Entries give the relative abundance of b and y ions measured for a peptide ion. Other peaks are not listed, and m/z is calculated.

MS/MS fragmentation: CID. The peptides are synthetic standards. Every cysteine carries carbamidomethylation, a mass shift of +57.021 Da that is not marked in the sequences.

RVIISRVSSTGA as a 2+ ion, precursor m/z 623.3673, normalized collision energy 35
248.124 7 y3
256.177 1 b2
335.156 5 y4
339.182 2 y7++
363.243 20 b6++
369.261 7 b3
382.698 2 y8++
412.777 5 b7++
422.188 5 y5
439.241 4 y9++
456.293 11 b8++
482.345 18 b4
499.809 11 b9++
521.257 7 y6
545.317 7 y11++
550.333 12 b10++
569.377 46 b5
578.844 100 b11++
677.358 8 y7
725.478 8 b6
764.390 35 y8
824.547 2 b7
877.474 45 y9
911.578 2 b8

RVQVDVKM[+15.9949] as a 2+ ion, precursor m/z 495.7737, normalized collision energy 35
166.053 16 y1
242.156 2 b4++
294.148 9 y2
384.235 3 b3
393.217 57 y3
413.251 6 b7++
483.304 6 b4
508.244 2 y4
598.331 100 b5
607.312 1 y5
697.399 47 b6
825.494 46 b7

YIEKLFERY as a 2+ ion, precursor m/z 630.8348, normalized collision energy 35
277.155 20 b2
338.182 16 y2
406.197 12 b3
428.240 11 y6++
467.225 18 y3
492.761 26 y7++
534.292 7 b4
540.298 36 b8++
549.303 44 y8++
614.293 93 y4
647.376 19 b5
727.377 100 y5
794.445 5 b6
855.472 47 y6
923.487 6 b7
984.515 64 y7
1097.599 2 y8

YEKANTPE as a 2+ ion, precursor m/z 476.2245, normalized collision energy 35
245.113 100 y2
293.113 42 b2
346.161 19 y3
394.693 3 y7++
402.698 11 b7++
421.208 3 b3
460.204 2 y4
492.245 3 b4
531.241 2 y5
606.288 16 b5
659.336 68 y6
707.336 86 b6
788.378 4 y7